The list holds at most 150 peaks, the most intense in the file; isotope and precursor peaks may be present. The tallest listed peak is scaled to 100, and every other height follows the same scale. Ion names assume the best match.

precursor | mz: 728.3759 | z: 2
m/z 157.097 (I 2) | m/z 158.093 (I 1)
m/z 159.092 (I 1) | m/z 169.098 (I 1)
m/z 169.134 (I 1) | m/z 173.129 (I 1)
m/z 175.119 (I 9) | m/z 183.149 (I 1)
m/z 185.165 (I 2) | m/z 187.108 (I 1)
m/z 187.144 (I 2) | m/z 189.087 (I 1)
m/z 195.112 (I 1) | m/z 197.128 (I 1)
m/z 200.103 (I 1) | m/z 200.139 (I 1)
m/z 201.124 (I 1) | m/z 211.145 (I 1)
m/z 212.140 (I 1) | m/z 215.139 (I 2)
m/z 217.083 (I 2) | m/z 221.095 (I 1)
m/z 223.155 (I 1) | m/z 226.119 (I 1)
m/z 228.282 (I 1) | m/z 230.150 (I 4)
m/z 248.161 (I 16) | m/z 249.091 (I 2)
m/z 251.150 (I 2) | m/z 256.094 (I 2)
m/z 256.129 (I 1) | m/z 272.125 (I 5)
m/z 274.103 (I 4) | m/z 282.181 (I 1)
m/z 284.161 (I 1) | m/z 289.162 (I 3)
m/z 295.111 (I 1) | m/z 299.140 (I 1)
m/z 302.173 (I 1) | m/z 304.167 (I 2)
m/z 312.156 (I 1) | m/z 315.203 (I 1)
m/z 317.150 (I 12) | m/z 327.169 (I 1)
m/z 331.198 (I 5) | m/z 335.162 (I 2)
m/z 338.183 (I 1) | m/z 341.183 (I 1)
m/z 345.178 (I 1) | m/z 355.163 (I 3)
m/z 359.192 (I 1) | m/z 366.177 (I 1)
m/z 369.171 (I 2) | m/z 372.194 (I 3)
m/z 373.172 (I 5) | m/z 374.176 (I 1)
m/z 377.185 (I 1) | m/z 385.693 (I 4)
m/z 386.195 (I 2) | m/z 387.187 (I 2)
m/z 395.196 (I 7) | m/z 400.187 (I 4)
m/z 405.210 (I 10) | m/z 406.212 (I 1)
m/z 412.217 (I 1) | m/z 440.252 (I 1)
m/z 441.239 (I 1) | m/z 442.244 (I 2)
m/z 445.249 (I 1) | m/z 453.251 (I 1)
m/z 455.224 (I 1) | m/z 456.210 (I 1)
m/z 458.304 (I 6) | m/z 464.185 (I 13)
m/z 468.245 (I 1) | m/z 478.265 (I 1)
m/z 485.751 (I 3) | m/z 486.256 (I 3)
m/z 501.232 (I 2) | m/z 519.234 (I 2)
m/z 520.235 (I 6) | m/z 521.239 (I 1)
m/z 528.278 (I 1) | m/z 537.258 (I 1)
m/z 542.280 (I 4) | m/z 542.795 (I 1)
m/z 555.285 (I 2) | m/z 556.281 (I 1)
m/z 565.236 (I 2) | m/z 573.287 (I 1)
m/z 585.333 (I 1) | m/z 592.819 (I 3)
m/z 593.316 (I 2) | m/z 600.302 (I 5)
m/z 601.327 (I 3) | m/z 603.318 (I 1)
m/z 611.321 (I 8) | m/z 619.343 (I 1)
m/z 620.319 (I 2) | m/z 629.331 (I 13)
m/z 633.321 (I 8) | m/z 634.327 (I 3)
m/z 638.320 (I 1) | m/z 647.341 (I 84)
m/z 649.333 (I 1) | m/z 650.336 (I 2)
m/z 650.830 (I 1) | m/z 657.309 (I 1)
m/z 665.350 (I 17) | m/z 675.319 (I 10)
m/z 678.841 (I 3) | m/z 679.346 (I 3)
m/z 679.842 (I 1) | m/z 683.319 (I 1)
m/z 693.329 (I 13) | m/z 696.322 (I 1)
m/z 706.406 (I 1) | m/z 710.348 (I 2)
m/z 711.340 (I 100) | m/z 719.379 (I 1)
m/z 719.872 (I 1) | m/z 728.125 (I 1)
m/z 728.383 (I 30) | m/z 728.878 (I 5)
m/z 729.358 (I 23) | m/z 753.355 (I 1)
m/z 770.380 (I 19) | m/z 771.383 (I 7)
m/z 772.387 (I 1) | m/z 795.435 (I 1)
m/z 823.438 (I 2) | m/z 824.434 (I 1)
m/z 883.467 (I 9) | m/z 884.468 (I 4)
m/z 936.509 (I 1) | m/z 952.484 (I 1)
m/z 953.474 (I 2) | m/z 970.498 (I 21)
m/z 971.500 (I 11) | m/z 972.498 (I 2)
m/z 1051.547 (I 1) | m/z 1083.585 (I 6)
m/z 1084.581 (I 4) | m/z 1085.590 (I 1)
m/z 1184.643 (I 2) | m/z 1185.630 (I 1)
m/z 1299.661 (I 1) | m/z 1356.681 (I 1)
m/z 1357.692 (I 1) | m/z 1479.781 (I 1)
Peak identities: 175.119 [y1], 304.167 [y2], 405.210 [y3], 520.235 [y4], 633.321 [y5], 770.380 [y6], 385.693 [y6(2+)], 883.467 [y7], 970.498 [y8], 485.751 [y8(2+)], 1083.585 [y9], 1184.643 [y10], 592.819 [y10(2+)], 1299.661 [y11], 650.336 [y11(2+)], 1356.681 [y12], 678.841 [y12(2+)], 157.097 [b2], 272.125 [b3], 373.172 [b4], 573.287 [b6], 823.438 [b8], 412.217 [b8(2+)], 936.509 [b9], 1051.547 [b10], 158.093 [y1-17], 753.355 [y6-17], 377.185 [y6-17(2+)], 952.484 [y8-18], 953.474 [y8-17], 355.163 [b4-18], 468.245 [b5-18], 555.285 [b6-18], 345.178 [a4], 795.435 [a8], 719.379 [p-18(2+)], 719.872 [p-17(2+)], 256.094 [internal GDT-18], 274.103 [internal GDT], 284.161 [internal TLS-18], 302.173 [internal TLS], 338.183 [internal SLH], 366.177 [internal HID], 387.187 [internal GDTL], 374.176 [b4 M+1], 386.195 [y6(2+) M+1], 406.212 [y3 M+1], 486.256 [y8(2+) M+1], 521.239 [y4 M+1], 593.316 [y10(2+) M+1], 634.327 [y5 M+1], 679.346 [y12(2+) M+1], 679.842 [y12(2+) M+2], 771.383 [y6 M+1], 772.387 [y6 M+2], 824.434 [b8 M+1], 884.468 [y7 M+1], 971.500 [y8 M+1], 972.498 [y8 M+2], 1084.581 [y9 M+1], 1085.590 [y9 M+2], 1357.692 [y12 M+1]
Best hit: VGDTLSLHIDTER
How sure: confident, 99%
Runners-up: none
Precursor error: +0.5 ppm
Share of listed intensity explained: 30%
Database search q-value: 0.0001
Species: Bombyx mori
Neutral mass: 1454.737 Da
Order taken from the database: none

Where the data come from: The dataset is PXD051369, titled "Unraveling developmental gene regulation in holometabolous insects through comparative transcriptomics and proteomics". The sample was sourced from Bombyx mori. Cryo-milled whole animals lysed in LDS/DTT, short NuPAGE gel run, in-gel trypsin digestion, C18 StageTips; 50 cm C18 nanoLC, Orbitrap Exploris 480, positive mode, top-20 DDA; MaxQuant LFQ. Protein cleavage by trypsin. Fragment spectra were generated by HCD and measured on Orbitrap Exploris 480.